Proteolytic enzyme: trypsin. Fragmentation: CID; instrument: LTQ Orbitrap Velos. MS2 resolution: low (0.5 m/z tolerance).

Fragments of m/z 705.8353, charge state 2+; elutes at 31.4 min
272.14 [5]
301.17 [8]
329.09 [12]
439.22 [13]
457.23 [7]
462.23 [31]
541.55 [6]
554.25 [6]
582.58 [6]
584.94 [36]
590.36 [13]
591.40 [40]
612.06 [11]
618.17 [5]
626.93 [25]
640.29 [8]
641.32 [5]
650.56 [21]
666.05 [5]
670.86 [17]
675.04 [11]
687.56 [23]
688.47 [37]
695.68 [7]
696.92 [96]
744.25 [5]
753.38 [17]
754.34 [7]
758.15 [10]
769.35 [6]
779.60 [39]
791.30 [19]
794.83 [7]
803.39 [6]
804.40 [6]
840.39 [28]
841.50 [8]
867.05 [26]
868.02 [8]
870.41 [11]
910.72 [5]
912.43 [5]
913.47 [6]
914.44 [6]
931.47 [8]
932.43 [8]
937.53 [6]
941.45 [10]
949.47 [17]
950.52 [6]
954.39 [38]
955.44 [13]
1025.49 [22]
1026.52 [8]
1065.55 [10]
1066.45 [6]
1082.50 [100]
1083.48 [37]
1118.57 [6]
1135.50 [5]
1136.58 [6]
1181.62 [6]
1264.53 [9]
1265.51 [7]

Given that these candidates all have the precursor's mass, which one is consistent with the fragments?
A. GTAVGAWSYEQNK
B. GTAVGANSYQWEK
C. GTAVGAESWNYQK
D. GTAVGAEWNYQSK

B
Matches (b and y ions) = 10 for A, 16 for B, 11 for C and 10 for D.

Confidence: 0.99
Peak identities:
a4 301.17
b4 329.09
b6-H2O 439.22
b6 457.23
y3 462.23
b7-NH3 554.25
y4 590.36
y10++ 591.40
y11++ 626.93
b8-H2O 640.29
parent-H2O++ 696.92
y5 753.38
y5 13C 754.34
b9-H2O 803.39
y6 840.39
y6 13C 841.50
b10-H2O 931.47
b10-NH3 932.43
b10 949.47
b10 13C 950.52
y7 954.39
y7 13C 955.44
y8 1025.49
y8 13C 1026.52
y9-NH3 1065.55
y9-NH3 13C 1066.45
y9 1082.50
y9 13C 1083.48
b11-NH3 1118.57
b11 1135.50
y10 1181.62
b12 1264.53
b12 13C 1265.51